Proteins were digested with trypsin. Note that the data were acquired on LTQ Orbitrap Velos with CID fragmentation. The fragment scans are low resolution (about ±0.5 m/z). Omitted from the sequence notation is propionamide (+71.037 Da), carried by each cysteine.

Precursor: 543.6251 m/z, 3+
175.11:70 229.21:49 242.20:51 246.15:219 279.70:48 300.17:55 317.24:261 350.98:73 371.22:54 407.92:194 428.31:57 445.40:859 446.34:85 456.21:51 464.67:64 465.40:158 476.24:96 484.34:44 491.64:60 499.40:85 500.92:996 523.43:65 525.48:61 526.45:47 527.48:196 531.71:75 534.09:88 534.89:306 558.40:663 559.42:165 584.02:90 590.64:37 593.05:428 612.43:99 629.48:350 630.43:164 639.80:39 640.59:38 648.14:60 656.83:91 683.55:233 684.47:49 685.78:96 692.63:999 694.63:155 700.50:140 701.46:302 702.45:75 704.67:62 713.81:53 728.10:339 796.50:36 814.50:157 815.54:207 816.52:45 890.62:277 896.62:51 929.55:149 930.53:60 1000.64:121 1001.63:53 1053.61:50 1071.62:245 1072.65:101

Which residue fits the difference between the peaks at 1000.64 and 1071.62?
Observed 70.98, residue mass 71.04, matched to alanine (A).

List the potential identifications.
LQTDTAALDAALQAAR (99%)

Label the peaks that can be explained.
{"y1": 175.11, "y2-NH3": 229.21, "b2": 242.20, "y2": 246.15, "y3-NH3": 300.17, "y3": 317.24, "y7++": 350.98, "b8++": 407.92, "y4-NH3": 428.31, "y4": 445.40, "y4 iso1": 446.34, "y5": 558.40, "b12-H2O++": 584.02, "b12++": 593.05, "b6-H2O or y6-NH3": 612.43, "y6": 629.48, "b13++": 656.83, "b14++": 692.63, "y14++": 694.63, "y7": 700.50, "b7": 701.46, "b7 iso1": 702.45, "b15++": 728.10, "b8-H2O": 796.50, "b8": 814.50, "y8": 815.54, "y8 iso1": 816.52, "b9": 929.55, "b9 iso1": 930.53, "b10": 1000.64, "b10 iso1": 1001.63, "b11": 1071.62, "b11 iso1": 1072.65}

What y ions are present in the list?
y1, y2, y3, y4, y5, y6, y7, y8 and y14.

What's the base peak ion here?
Assignment for m/z 692.63: b14++, i.e. the first 14 residues (LQTDTAALDAALQA), charge 2+.

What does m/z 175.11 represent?
m/z 175.11: y1, the last residue (R), charge 1+.

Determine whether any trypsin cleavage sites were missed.
There are none.